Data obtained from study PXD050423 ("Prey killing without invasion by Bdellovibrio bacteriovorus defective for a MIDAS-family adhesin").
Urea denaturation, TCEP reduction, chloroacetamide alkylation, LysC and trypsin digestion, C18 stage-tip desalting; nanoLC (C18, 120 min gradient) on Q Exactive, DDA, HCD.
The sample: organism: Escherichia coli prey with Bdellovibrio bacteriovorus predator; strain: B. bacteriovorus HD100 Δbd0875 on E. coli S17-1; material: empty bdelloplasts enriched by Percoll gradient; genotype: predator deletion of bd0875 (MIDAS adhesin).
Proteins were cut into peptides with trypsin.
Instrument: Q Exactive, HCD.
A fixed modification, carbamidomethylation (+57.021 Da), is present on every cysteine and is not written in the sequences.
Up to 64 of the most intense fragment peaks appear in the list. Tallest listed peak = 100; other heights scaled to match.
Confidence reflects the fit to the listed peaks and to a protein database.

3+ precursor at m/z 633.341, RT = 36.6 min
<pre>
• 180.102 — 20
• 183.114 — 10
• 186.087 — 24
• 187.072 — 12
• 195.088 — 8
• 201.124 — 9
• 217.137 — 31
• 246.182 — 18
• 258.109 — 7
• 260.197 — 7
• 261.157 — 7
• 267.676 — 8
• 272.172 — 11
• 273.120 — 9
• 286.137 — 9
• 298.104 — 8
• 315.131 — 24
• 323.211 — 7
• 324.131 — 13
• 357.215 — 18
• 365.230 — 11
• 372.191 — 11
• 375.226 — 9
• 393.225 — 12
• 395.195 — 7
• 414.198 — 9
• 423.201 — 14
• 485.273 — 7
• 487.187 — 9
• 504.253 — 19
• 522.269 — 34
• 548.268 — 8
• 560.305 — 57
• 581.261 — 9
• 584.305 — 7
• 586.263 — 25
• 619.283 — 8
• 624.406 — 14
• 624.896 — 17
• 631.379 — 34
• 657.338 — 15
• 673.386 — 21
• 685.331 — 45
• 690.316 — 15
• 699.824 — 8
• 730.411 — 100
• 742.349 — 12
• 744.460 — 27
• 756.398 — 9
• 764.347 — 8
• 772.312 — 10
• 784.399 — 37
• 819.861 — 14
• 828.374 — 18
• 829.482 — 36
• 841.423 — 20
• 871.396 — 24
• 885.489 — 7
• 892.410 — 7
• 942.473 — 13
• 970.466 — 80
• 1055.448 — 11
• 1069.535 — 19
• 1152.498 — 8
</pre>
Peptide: VVGHEYVGEVVGIGQEVK
Match confidence: 99%
Not ruled out: n/a
Mods: none
Calculated mass: 1896.9945 Da
Explained intensity: 60%
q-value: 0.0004
Termini: one end was not made by the enzyme
Order not shown by the fragments: V1-H4, G14-Q15, V17-K18
Fragment annotation: 730.41 is y7 | 970.47 is b9 | 560.31 is y5 | 685.33 is b6 | 784.40 is b7 | 829.48 is y8 | 522.27 is b5 | 186.09 is int. GQ | 315.13 is int. GQE | 673.39 is y6 | 841.42 is b8 | 504.25 is b5-H2O | 1069.54 is b10 | 357.22 is y3-H2O | 246.18 is y2 | 657.34 is a6 | 423.20 is int. VGHE | 324.13 is int. GHE | 942.47 is a9 | 393.23 is b4 | 187.07 is int. GE | 365.23 is a4 | 375.23 is y3 | 414.20 is int. GQEV | 195.09 is int. GH | 485.27 is y4-H2O | 258.11 is int. QE